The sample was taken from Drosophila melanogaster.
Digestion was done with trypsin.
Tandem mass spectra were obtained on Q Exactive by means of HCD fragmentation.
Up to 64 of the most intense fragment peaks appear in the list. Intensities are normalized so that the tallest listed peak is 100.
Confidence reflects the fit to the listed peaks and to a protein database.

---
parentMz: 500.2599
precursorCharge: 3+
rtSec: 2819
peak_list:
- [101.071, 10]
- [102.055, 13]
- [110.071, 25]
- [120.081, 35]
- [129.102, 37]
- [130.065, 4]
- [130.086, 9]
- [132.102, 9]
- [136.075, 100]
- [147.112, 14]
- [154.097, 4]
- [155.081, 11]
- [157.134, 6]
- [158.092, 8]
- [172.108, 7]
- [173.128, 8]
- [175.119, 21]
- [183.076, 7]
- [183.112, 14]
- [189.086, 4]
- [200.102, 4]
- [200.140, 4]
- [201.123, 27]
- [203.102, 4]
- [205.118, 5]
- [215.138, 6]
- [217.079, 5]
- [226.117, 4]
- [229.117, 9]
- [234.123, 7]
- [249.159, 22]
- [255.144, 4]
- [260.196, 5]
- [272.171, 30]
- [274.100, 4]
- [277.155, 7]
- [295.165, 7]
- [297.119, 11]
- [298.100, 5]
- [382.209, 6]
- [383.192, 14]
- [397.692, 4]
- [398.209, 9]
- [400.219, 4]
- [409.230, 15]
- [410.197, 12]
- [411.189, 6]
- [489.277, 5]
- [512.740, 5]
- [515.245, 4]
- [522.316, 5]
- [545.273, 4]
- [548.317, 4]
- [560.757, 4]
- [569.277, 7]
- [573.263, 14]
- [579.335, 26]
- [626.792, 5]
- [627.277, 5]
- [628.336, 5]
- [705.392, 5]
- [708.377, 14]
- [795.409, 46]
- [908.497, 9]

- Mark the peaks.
  101.07 a1, 102.06 imm. E, 110.07 imm. H, 136.08 imm. Y, 158.09 y1-NH3, 172.11 a2, 173.13 LS-CO internal, 175.12 y1, 183.08 b2-NH3, 183.11 LS-H2O internal, 189.09 SE-CO internal, 200.10 b2, 201.12 LS internal, 205.12 y3²⁺, 217.08 SE internal, 229.12 DI internal, 249.16 IY-CO internal, 255.14 y2-NH3, 272.17 y2, 277.16 IY internal, 297.12 b3-H2O, 298.10 b3-NH3, 398.21 y7²⁺, 409.23 y3, 411.19 b4-NH3, 522.32 y4, 573.26 b5-H2O, 579.34 y5, 708.38 y6, 795.41 y7, 908.50 y8

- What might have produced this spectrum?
  1. QADIYLSEGLHPR: 99%

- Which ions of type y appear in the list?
  y1, y2, y3, y4, y5, y6, y7 and y8.

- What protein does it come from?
  Chaperonin containing TCP1 subunit 6 (CCT6, Q9VXQ5), residues 105 to 117.

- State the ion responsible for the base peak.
  The peak at m/z 136.075 is the ion imm. Y, which here means the immonium ion of tyrosine.